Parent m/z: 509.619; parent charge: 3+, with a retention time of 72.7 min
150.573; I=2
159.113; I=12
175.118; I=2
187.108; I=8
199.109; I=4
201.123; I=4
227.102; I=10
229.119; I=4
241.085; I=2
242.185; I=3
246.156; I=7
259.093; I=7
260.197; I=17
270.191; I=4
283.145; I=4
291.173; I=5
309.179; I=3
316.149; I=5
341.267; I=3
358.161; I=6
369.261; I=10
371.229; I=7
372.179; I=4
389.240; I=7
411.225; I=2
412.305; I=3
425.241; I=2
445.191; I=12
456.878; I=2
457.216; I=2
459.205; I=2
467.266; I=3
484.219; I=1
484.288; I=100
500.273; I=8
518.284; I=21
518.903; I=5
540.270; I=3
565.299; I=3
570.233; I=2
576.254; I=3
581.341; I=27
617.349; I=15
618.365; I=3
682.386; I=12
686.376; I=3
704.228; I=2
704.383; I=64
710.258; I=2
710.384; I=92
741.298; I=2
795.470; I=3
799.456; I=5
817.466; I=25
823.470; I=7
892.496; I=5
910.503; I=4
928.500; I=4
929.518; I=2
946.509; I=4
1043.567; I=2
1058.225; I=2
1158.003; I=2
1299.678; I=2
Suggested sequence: RLVDPELSVEELK [99%]
PTMs: none; Elemental formula: C67H115N17O23; Calculated mass: 1525.8352 Da; Backbone bonds with an ion: 10 of 12; Protein match: Uncharacterized protein (RvY_00406-1, A0A1D1UGB4); Observed mass: 1525.835 Da
Fragment annotation: 260.20: y2; 389.24: y3; 518.28: y4; 617.35: y5; 309.18: y5^2; 704.38: y6; 817.47: y7; 946.51: y8; 1043.57: y9; 270.19: b2; 369.26: b3; 484.29: b4; 581.34: b5; 291.17: b5^2; 710.38: b6; 823.47: b7; 910.50: b8; 242.19: y2-H2O; 371.23: y3-H2O; 500.27: y4-H2O; 686.38: y6-H2O; 799.46: y7-H2O; 928.50: y8-H2O; 467.27: b4-NH3; 892.50: b8-H2O; 341.27: a3; 682.39: a6; 795.47: a7; 159.11: int SV-CO; 187.11: int SV; 199.11: int PE-CO; 201.12: int LS; 227.10: int PE; 229.12: int VE; 259.09: int EE; 316.15: int SVE; 358.16: int VEE; 372.18: int EEL; 425.24: int LVDP; 445.19: int SVEE

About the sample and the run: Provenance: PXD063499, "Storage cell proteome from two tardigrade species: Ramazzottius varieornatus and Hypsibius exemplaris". The study covers Ramazzottius varieornatus and Hypsibius exemplaris. Digestion enzyme: trypsin. MS instrument: Orbitrap Exploris 480 | fragmentation: HCD.